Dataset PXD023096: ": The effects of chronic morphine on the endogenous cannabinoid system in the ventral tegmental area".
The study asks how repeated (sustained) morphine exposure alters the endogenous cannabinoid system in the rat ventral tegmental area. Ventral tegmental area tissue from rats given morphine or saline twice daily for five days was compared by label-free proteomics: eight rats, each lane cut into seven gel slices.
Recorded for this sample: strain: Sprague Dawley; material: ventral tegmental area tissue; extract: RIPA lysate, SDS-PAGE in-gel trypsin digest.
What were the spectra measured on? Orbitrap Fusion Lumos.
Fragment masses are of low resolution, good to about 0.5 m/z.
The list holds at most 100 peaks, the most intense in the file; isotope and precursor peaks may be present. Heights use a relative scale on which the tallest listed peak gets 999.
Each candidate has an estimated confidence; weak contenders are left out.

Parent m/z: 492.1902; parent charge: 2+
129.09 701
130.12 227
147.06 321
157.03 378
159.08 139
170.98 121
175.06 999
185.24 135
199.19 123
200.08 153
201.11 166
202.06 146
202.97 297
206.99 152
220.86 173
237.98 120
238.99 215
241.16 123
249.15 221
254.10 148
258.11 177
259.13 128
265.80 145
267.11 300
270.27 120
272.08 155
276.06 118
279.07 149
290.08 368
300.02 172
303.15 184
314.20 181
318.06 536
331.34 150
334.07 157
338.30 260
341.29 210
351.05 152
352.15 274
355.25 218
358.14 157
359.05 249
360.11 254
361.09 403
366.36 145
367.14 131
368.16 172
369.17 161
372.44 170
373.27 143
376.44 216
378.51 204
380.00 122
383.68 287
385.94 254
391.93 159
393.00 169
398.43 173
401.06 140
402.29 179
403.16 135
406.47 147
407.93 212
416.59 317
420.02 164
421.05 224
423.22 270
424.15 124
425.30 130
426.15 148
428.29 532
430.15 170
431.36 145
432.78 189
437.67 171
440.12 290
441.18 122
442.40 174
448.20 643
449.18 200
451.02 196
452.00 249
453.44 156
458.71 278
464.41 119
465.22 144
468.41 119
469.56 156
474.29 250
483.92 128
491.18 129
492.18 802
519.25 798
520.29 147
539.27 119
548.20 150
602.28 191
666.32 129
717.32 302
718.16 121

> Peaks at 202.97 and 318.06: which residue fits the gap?
Measured gap 115.09 versus residue mass 115.03: a match to aspartate (D).

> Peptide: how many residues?
A total of 9 residues.

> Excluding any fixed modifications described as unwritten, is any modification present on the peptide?
Yes (oxidation on M4).

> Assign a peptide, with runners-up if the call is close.
  SDDM(+15.99)ASADR (0.99)

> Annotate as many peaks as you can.
y(3) +ADR at 361.09; y(4) +S at 448.20; y(5) +A at 519.25; y(6) +M(+15.99) at 666.32; b(2) +SD at 202.97; b(3) +D at 318.06; y(1)-H2O at 157.03; b(3)-H2O at 300.02; y(1) or a(2) at 175.06; y(2) or a(3) at 290.08; y(4) 13C at 449.18; y(5) 13C at 520.29

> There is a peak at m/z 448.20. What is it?
The signal at m/z 448.20 corresponds to y(4), namely the last 4 residues (SADR), charge 1+.

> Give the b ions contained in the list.
b2 and b3.

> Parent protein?
CaM kinase-like vesicle-associated protein (Camkv, Q63092), residues 379 to 387.